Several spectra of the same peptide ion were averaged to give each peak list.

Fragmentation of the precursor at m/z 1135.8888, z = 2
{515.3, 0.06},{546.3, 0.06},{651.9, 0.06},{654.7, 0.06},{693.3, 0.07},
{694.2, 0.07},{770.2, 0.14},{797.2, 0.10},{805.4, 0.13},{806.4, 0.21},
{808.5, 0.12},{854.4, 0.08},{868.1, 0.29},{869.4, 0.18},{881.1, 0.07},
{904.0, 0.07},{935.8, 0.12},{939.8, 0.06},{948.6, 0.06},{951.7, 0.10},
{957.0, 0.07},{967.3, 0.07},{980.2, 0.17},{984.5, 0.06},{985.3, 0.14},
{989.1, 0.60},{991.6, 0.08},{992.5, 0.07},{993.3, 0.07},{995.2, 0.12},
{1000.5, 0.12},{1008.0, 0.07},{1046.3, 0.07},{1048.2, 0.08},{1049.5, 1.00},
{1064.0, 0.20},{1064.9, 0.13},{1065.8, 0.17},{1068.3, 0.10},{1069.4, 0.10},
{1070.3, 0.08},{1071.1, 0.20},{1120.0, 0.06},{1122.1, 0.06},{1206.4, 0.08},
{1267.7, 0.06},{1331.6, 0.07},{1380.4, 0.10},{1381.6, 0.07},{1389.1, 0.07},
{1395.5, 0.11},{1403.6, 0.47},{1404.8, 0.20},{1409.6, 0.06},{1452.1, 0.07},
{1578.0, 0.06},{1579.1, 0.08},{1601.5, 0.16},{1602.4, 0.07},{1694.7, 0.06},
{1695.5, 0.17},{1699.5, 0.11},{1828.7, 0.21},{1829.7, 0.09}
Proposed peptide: (+28.03)-FEQLFGEES(+79.97)EVS(+79.97)EEGT(+79.97)EG [0.90]
Modified residues: dimethylation on the N-terminus, phosphorylation on S9, phosphorylation on S12 and phosphorylation on T16 | Molecular formula: C87H130N19O46P3 | Intensity explained: 39% | Source protein: Pumilio homolog 5 (APUM5, Q9LJX4) | Protein positions: 944-961 | Residues whose order the peaks leave open: F1-L4, G6-E10, S12-E13, G15-G18
Matched peaks: 868.1 -> y_7; 967.3 -> y_8; 546.3 -> b_4; 693.3 -> b_5; 1403.6 -> b_11; 1699.5 -> b_13; 1828.7 -> b_14; 770.2 -> y_7-H3PO4; 869.4 -> y_8-H3PO4; 991.6 -> b_8-NH3; 1206.4 -> b_10-H3PO4; 1601.5 -> b_13-H3PO4; 1049.5 -> b_17-H3PO4 2+; 1404.8 -> b_11 M+1; 1602.4 -> b_13-H3PO4 M+1; 1829.7 -> b_14 M+1

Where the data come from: The sample was taken from Arabidopsis thaliana. Fragmentation type: CID. Fragments were measured at unit resolution, so match them within 0.5 m/z.